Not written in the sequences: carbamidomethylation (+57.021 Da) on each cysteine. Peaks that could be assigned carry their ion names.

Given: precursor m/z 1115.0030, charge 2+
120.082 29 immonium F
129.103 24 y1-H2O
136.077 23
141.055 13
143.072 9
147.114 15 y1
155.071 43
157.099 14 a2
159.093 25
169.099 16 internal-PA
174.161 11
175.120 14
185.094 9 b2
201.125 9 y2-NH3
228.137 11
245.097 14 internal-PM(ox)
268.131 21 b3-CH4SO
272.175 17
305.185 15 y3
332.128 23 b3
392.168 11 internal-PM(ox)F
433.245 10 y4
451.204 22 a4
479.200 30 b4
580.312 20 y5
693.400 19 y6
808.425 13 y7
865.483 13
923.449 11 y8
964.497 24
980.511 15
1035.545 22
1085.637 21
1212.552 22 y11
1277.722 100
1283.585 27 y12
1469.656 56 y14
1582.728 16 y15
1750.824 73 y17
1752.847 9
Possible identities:
1. SPM(ox)FPALGEASSDDDLFQSAK, confident
Modified residues: oxidation on M3
Elemental formula: C96H145N23O36S
Theoretical neutral mass: 2227.9943 Da
Explained intensity: 58%
Bond coverage: 14 of 20
Order not shown by the fragments: S1-P2, P5-A6, G8-E9, S11-D13, S19-A20

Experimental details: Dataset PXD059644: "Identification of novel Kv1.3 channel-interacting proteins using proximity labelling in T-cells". Sample: Homo sapiens. Recorded for this sample: strain: Jurkat clone E6-1; material: cells; medium: RPMI-1640 with 10% FBS. Protease: trypsin. The spectra were recorded on Q Exactive. Fragment m/z values are singly charged equivalents where a charge could be assigned, and as recorded otherwise.